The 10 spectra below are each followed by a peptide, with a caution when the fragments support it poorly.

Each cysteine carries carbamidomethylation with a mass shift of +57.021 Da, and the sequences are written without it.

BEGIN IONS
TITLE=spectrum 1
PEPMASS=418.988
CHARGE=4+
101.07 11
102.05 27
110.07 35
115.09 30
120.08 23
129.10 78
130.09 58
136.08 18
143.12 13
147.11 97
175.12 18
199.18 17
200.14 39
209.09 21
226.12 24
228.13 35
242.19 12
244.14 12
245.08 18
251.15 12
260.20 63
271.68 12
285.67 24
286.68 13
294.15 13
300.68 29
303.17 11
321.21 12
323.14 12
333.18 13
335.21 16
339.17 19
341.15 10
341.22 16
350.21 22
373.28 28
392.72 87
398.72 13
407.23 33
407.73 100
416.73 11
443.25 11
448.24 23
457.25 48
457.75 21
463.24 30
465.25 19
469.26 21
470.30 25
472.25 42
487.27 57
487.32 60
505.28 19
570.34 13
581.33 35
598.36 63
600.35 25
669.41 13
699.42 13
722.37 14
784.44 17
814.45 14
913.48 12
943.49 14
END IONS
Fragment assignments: no assignments
Proposed peptides: no reliable match

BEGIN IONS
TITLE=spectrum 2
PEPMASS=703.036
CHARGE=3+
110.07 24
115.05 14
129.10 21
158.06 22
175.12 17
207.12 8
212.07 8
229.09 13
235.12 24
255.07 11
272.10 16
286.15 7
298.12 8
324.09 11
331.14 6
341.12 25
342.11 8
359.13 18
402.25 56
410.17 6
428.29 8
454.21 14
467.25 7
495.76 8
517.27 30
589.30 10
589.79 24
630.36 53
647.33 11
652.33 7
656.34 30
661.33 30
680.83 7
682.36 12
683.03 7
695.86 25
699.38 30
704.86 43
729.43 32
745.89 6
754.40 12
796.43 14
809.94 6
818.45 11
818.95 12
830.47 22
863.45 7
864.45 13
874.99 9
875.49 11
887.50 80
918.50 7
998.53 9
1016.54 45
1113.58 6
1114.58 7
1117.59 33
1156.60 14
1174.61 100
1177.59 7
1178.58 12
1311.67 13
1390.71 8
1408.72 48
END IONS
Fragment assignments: 110.07: imm. H, 175.12: y1, 207.12: PH-CO internal, 235.12: PH internal, 286.15: y2-NH3, 402.25: y3, 428.29: SLKV internal, 517.27: y4, 630.36: y5, 647.33: y12-H2O²⁺, 656.34: y12²⁺, 680.83: b13-H2O²⁺, 695.86: y13-H2O²⁺, 704.86: y13²⁺, 729.43: y6, 754.40: y14²⁺, 818.45: y15²⁺, 818.95: y15²⁺+i, 830.47: y7, 874.99: y16²⁺, 875.49: y16²⁺+i, 887.50: y8, 918.50: y17²⁺, 998.53: y9-H2O, 1016.54: y9, 1117.59: y10, 1156.60: y11-H2O, 1174.61: y11, 1311.67: y12, 1390.71: y13-H2O, 1408.72: y13
Proposed peptides:
1. (ac)-NN(deam)SLKVPHGTEGTVIDVQR (confidence 70%)
2. (ac)-N(deam)NSLKVPHGTEGTVIDVQR (confidence 20%)

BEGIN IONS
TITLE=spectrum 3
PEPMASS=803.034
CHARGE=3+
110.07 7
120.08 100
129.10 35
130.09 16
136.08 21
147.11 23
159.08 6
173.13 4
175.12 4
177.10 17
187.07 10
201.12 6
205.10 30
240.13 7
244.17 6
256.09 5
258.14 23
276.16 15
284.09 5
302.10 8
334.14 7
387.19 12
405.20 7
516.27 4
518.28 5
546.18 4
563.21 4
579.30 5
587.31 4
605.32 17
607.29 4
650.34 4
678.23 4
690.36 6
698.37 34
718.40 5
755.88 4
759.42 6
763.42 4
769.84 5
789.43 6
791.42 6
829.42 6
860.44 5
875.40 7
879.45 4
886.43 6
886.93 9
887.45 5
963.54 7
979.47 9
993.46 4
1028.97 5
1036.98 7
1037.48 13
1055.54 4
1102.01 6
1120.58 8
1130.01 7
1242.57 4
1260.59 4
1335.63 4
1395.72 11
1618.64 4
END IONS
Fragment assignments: no assignments
Proposed peptides: no peptide assigned

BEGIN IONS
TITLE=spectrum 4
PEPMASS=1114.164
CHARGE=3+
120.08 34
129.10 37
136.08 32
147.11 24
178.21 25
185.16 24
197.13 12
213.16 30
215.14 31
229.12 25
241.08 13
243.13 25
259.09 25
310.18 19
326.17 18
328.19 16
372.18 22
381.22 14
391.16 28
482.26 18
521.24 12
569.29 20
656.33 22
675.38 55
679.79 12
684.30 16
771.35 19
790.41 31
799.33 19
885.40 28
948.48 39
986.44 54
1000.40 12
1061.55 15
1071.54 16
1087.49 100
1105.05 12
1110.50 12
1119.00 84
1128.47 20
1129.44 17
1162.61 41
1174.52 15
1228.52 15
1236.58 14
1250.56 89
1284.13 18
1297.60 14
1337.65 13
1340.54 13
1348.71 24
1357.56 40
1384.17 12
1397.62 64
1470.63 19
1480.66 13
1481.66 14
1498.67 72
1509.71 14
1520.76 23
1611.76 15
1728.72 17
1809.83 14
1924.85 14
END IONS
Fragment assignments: no assignments
Proposed peptides: unidentified

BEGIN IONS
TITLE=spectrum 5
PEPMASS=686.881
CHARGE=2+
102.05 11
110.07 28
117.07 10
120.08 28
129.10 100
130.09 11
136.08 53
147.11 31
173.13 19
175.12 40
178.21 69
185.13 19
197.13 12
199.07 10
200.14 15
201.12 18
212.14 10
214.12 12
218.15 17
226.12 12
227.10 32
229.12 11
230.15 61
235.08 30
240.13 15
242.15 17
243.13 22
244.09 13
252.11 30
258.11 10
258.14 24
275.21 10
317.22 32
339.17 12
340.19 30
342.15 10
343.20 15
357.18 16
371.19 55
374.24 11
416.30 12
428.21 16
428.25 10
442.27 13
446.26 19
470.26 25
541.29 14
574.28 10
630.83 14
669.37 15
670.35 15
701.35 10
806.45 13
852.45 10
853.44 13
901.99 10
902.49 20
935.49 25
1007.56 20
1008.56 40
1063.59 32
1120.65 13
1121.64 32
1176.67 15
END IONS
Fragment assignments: no assignments
Proposed peptides: not identified

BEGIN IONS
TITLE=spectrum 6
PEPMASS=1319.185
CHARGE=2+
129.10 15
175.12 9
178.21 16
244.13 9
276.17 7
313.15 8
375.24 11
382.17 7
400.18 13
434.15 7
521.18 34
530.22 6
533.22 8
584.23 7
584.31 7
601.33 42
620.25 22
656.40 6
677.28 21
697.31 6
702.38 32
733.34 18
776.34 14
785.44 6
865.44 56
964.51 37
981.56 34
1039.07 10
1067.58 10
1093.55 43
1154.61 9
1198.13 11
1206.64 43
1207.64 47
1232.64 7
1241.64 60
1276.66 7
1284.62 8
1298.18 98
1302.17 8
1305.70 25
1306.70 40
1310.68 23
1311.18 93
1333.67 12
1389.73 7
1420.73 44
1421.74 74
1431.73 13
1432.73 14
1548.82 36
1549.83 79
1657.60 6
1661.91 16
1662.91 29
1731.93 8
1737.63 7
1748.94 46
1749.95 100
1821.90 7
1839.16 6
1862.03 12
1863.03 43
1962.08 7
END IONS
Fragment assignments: 175.12: y1, 276.17: y2, 375.24: y3, 584.31: y5-NH3, 601.33: y5, 702.38: y6, 865.44: y7, 964.51: y8, 1093.55: y9, 1206.64: y10, 1207.64: y10+i, 1305.70: y11, 1306.70: y11+i, 1420.73: y12, 1421.74: y12+i, 1548.82: y13, 1549.83: y13+i, 1661.91: y14, 1662.91: y14+i, 1748.94: y15, 1749.95: y15+i, 1862.03: y16, 1863.03: y16+i
Proposed peptides:
1. (ac)-ISSSSGDVISLKDVLEVYTPEVTR selected as M+1 (confidence 99%)
Modified residues: acetylation on the N-terminus

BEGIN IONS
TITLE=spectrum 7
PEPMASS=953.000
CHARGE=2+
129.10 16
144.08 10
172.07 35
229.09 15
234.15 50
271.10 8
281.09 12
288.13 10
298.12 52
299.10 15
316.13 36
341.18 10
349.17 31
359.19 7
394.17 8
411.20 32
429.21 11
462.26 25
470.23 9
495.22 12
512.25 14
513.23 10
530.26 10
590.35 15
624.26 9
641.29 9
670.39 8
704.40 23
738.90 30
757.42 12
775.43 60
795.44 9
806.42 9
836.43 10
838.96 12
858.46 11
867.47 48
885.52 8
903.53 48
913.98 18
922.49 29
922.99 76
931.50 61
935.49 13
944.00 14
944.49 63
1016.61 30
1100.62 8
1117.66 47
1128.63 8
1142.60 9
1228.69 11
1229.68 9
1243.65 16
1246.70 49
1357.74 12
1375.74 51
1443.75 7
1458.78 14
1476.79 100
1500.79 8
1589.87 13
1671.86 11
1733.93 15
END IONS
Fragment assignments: 129.10: y1-H2O, 234.15: y2, 349.17: y3, 359.19: GSIT internal, 462.26: y4, 590.35: y5, 704.40: y6, 738.90: y13²⁺, 757.42: y7-H2O, 775.43: y7, 795.44: y14²⁺, 836.43: b15²⁺, 838.96: y15²⁺, 858.46: y16-H2O²⁺, 867.47: y16²⁺, 885.52: y8-H2O, 903.53: y8, 944.00: precursor-H2O²⁺, 944.49: precursor-NH3²⁺, 1016.61: y9, 1117.66: y10, 1228.69: y11-H2O, 1229.68: y11-NH3, 1246.70: y11, 1357.74: y12-H2O, 1375.74: y12, 1458.78: y13-H2O, 1476.79: y13, 1589.87: y14, 1671.86: b15, 1733.93: y16
Proposed peptides:
1. (ac)-Q(deam)GSITEETLKANKLDSK (confidence 90%)
Modified residues: acetylation on the N-terminus and deamidation on Q1

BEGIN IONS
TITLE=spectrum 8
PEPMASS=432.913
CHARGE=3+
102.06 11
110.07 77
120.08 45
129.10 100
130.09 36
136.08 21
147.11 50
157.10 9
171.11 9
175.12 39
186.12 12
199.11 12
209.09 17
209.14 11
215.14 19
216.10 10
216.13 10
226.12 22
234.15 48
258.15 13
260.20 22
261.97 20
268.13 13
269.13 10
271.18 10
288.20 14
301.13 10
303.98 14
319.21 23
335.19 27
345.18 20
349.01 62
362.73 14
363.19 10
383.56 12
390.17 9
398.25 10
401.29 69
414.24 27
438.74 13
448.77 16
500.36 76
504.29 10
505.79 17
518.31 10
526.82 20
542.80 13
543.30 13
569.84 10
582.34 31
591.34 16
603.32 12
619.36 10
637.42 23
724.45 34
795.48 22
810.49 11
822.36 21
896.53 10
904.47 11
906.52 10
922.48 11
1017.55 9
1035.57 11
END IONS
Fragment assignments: no assignments
Proposed peptides: unidentified

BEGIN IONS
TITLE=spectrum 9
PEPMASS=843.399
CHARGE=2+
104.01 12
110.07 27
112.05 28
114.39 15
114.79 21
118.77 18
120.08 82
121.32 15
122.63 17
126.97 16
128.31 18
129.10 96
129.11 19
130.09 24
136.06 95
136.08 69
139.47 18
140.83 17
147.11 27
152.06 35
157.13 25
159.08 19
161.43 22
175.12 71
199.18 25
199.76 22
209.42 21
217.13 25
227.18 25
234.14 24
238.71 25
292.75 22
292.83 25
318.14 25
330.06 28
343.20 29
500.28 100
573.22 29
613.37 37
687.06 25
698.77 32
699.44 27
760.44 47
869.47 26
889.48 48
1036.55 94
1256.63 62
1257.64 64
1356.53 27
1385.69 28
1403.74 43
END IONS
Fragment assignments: 120.08: imm. F, 136.08: imm. Y, 159.08: a2, 175.12: y1, 500.28: y4, 613.37: y5, 760.44: y6, 889.48: y7, 1036.55: y8, 1256.63: y10, 1257.64: y10+i
Proposed peptides:
1. N(deam)ANQGYFEFLPIDR selected as M+1 (confidence 30%)
2. N(deam)AN(deam)QGYFEFLPIDR (confidence 25%)
3. N(deam)ANQ(deam)GYFEFLPIDR (confidence 15%)
4. NAN(deam)QGYFEFLPIDR selected as M+1 (confidence 15%)

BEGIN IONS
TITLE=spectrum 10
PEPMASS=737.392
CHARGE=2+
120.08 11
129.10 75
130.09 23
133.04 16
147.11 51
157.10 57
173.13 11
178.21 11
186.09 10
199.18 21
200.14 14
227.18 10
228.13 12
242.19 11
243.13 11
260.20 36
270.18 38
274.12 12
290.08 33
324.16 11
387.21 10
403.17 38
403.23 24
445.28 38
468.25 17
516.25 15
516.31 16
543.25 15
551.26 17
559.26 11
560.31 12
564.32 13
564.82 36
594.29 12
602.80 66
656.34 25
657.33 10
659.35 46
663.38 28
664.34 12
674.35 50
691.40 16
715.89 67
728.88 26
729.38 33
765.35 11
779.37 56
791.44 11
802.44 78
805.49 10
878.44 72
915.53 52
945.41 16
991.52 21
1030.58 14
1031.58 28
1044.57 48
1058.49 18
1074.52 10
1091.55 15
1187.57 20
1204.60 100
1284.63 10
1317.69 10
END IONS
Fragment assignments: 129.10: y1-H2O, 130.09: y1-NH3, 133.04: imm. C(cam), 147.11: y1, 186.09: GQ internal, 242.19: y2-H2O, 243.13: EI internal, 260.20: y2, 274.12: IC internal, 290.08: CE internal, 403.17: ICE internal, 445.28: y4, 516.25: ICEI internal, 560.31: y5, 594.29: y10-NH3²⁺, 602.80: y10²⁺, 656.34: y6-H2O, 657.33: y6-H2O+i, 659.35: y11²⁺, 674.35: y6, 802.44: y7, 915.53: y8, 1044.57: y9, 1187.57: y10-NH3, 1204.60: y10, 1317.69: y11
Proposed peptides:
1. (ac)-LICEIKNDGQIK selected as M+1 (confidence 99%)
Modified residues: acetylation on the N-terminus

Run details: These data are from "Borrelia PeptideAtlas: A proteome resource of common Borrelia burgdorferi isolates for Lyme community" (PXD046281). This sample is of Borreliella burgdorferi origin.